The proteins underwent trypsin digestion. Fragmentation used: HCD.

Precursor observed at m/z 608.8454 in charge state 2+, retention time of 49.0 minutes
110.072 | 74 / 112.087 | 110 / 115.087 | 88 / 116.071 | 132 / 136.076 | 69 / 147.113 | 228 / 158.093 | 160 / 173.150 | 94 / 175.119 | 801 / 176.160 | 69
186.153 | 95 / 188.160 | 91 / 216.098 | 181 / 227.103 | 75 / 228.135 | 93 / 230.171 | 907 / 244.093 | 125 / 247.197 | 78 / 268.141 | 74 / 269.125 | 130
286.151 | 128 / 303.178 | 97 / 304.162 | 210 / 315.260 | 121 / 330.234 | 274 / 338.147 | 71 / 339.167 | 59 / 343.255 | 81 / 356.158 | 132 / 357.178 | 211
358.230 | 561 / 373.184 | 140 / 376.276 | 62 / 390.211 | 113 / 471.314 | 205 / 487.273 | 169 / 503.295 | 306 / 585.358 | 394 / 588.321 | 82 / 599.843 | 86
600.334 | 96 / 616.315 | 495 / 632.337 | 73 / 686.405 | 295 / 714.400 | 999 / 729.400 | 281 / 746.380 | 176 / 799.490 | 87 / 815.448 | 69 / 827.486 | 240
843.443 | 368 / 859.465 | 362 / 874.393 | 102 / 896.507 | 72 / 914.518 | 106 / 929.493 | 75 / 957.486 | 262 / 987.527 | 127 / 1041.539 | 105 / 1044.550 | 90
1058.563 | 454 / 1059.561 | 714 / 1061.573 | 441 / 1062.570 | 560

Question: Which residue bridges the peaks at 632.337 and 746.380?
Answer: Between the peaks lies a gap of 114.043, matching asparagine (N), for which the residue mass is 114.043.

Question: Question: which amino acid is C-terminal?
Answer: The residue is arginine (R).

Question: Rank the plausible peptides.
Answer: [+229.1629]-QLNEISQR
ID confidence: 99%
Close rivals: n/a

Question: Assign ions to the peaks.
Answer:
- R-NH3 immonium, 112.087
- y1-NH3, 158.093
- y1, 175.119
- whole tag, 230.171
- y2-NH3, 286.151
- y2, 303.178
- a1, 330.234
- internal LNE-H2O, 339.167
- internal LNE, 357.178
- b1, 358.230
- y3-NH3, 373.184
- y3, 390.211
- b2, 471.314
- y4, 503.295
- b3, 585.358
- precursor-H2O++, 599.843
- precursor-NH3++, 600.334
- y5, 632.337
- a4, 686.405
- b4, 714.400
- y6, 746.380
- a5, 799.490
- b5, 827.486
- y7, 859.465
- b6-H2O, 896.507
- b6, 914.518